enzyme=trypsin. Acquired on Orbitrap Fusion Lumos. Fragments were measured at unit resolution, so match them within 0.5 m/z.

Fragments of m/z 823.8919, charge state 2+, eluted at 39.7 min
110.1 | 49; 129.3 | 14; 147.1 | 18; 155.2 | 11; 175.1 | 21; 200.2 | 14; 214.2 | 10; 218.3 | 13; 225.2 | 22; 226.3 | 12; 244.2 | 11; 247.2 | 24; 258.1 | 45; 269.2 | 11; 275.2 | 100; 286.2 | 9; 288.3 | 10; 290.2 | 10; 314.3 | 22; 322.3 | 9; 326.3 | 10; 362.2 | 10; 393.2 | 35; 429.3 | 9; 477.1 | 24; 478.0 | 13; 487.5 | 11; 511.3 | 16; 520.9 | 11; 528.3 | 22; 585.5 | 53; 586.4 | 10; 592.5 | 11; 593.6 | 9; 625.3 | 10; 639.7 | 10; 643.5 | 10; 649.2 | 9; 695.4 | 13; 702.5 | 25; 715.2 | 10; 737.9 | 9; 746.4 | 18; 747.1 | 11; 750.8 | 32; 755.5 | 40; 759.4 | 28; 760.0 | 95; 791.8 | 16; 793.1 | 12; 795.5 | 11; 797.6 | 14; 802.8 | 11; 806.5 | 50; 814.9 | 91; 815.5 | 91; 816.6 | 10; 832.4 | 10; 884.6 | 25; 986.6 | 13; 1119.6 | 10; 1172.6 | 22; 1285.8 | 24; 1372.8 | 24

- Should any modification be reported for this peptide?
  No reportable modification.

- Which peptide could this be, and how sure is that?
    HHSLGEGNIGHDAFR (prob. 99%)

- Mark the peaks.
  y1 175.1; a2 247.2; b2 275.2; y2 322.3; b3 362.2; y3 393.2; b6-H2O or y12^2+ 643.5; y6 702.5; y14^2+ 755.5; precursor-H2O^2+ 814.9; y7 815.5; y7 isotope 816.6; b8 832.4; y9 986.6; y11 1172.6; y12 1285.8; y13 1372.8

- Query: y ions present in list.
  y1, y2, y3, y6, y7, y9, y11, y12, y13 and y14.

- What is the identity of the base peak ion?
  m/z 275.2 represents b2, namely the first 2 residues (HH), charge 1+.

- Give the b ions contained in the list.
  b2, b3 and b8.